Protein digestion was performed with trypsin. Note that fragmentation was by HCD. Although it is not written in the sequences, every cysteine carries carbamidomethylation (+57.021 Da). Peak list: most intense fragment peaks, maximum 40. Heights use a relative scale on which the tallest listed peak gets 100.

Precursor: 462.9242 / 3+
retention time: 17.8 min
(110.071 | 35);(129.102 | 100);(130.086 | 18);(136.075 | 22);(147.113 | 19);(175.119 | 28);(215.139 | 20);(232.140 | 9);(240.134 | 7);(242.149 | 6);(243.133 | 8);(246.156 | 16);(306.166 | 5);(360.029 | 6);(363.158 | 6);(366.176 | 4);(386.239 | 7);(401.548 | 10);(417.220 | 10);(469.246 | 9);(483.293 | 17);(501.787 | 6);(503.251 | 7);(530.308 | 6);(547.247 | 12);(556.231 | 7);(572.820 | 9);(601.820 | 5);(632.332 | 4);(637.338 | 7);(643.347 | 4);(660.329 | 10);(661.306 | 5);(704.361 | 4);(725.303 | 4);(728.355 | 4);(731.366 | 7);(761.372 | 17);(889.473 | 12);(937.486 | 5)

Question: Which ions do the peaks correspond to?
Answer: 147.113 -> y1, 704.361 -> y6, 761.372 -> y7, 889.473 -> y8, 501.787 -> y9 2+, 572.820 -> y11 2+, 637.338 -> y12 2+, 243.133 -> b2, 129.102 -> y1-H2O, 130.086 -> y1-NH3, 215.139 -> a2

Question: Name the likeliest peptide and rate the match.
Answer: LEAAIKGNQESVK
Confidence in the match: 99%

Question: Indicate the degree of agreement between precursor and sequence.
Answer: The error is -0.5 ppm, given a calculated m/z of 462.9244.

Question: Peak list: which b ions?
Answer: b2.